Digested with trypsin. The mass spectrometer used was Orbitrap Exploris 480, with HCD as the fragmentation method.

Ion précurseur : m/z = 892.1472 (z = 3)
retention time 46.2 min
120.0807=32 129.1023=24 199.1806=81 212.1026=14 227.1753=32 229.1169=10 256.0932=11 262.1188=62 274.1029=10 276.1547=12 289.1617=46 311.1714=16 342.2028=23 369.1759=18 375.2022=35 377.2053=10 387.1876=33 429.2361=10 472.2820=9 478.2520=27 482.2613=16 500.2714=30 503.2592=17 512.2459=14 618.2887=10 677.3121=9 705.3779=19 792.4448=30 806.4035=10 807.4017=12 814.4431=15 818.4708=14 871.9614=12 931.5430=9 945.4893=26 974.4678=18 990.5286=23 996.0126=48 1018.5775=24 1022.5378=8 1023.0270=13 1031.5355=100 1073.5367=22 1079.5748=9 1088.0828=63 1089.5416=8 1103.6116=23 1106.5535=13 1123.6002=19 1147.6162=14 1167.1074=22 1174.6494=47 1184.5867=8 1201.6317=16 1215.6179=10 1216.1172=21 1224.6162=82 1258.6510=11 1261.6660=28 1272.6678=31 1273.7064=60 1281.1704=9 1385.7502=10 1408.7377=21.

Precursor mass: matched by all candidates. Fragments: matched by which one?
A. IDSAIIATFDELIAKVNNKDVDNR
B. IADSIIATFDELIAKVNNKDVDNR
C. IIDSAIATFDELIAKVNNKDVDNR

C, peptide IIDSAIATFDELIAKVNNKDVDNR.

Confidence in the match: 90%
Interpreted peaks: y2 (289.1617); y4 (503.2592); y5 (618.2887); y8 (974.4678); y9 (1073.5367); y10 (1201.6317); y11 (1272.6678); y12 (1385.7502); y14²⁺ (814.4431); y15²⁺ (871.9614); y16²⁺ (945.4893); y17²⁺ (996.0126); y18²⁺ (1031.5355); y19²⁺ (1088.0828); y20²⁺ (1123.6002); y21²⁺ (1167.1074); y22²⁺ (1224.6162); y23²⁺ (1281.1704); b2 (227.1753); b3 (342.2028); b4 (429.2361); b5 (500.2714); y10-NH3 (1184.5867); y18-H2O²⁺ (1022.5378); y18-NH3²⁺ (1023.0270); y19-NH3²⁺ (1079.5748); y22-H2O²⁺ (1215.6179); y22-NH3²⁺ (1216.1172); b5-H2O (482.2613); b15-H2O²⁺ (792.4448); a2 (199.1806); internal ID (229.1169); internal DSA-H2O (256.0932); internal DSA (274.1029); internal IDSA (387.1876); imm F (120.0807)